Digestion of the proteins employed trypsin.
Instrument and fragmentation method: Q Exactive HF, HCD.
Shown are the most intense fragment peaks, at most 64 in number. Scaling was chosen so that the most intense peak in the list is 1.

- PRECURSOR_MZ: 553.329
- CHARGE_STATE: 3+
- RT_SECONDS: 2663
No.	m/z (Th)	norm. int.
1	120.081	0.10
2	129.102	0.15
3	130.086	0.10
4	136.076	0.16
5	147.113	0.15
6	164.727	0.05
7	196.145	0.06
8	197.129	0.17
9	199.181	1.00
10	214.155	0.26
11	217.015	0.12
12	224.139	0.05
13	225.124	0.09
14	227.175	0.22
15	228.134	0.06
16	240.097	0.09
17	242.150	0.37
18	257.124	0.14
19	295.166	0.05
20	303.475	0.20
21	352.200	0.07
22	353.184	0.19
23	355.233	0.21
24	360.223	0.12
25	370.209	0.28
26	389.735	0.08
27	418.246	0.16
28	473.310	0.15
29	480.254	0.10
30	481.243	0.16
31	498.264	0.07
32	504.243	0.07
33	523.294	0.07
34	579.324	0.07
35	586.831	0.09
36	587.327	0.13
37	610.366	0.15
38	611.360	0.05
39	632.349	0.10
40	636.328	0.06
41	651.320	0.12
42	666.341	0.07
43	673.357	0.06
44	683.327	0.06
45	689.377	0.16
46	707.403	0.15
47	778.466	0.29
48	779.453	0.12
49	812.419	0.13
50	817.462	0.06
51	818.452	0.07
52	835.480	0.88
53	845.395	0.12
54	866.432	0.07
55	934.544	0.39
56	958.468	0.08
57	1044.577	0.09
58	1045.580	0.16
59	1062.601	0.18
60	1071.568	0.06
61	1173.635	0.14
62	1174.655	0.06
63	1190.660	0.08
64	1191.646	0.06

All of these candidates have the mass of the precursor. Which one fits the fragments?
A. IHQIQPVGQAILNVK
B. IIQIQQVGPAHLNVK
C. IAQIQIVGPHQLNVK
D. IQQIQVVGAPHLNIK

B

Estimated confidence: 0.99
Peak identities:
m/z 199.181: a2
m/z 835.480: y8
m/z 934.544: y9
m/z 242.150: IQ internal
m/z 778.466: y7
m/z 370.209: QIQ internal
m/z 214.155: IQ-CO internal
m/z 227.175: b2
m/z 355.233: b3
m/z 1062.601: y10
m/z 1045.580: y10-NH3
m/z 418.246: y8^2
m/z 147.113: y1
m/z 473.310: y4
m/z 610.366: y5
m/z 129.102: y1-H2O
m/z 707.403: b6-NH3
m/z 1173.635: y11-NH3
m/z 257.124: QQ internal
m/z 587.327: y11-NH3^2
m/z 360.223: y3
m/z 130.086: y1-NH3
m/z 632.349: PAHLNV internal
m/z 1190.660: y11
m/z 389.735: y7^2
m/z 498.264: QIQQ internal
m/z 523.294: y10-NH3^2
m/z 818.452: y8-NH3
m/z 228.134: QV internal